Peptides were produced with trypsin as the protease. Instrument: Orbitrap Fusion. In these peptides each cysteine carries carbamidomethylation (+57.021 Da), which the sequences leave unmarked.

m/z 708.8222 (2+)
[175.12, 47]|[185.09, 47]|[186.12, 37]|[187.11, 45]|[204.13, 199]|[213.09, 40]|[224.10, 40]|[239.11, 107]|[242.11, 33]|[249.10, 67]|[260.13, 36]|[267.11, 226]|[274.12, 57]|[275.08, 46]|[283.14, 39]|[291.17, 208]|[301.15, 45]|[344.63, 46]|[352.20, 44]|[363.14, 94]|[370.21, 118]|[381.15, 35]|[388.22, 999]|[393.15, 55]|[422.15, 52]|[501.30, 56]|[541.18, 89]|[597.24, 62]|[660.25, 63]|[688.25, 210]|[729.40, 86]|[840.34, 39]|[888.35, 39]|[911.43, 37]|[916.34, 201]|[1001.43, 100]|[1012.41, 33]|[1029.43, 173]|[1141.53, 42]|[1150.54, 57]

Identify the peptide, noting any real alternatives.
HENCFPMIPSGK
Conf.: 99%
Close rivals: none

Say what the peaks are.
204.13 (y2), 291.17 (y3), 388.22 (y4), 501.30 (y5), 729.40 (y7), 1150.54 (y10), 267.11 (b2), 381.15 (b3), 541.18 (b4), 688.25 (b5), 393.15 (b6^2), 916.34 (b7), 1029.43 (b8), 186.12 (y2-H2O), 187.11 (y2-NH3), 370.21 (y4-H2O), 249.10 (b2-H2O), 363.14 (b3-H2O), 1012.41 (b8-NH3), 239.11 (a2), 888.35 (a7), 1001.43 (a8), 185.09 (int(PS)), 224.10 (int(PSG-H2O)), 242.11 (int(PSG)), 275.08 (int(NC)), 422.15 (int(NCF))

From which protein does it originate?
Acetolactate synthase (ilvB, Q3V7J4, Ruegeria pomeroyi), residues 548 to 559.

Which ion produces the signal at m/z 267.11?
The signal at m/z 267.11 corresponds to b2, namely the first 2 residues (HE), charge 1+.

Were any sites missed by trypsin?
Zero missed sites.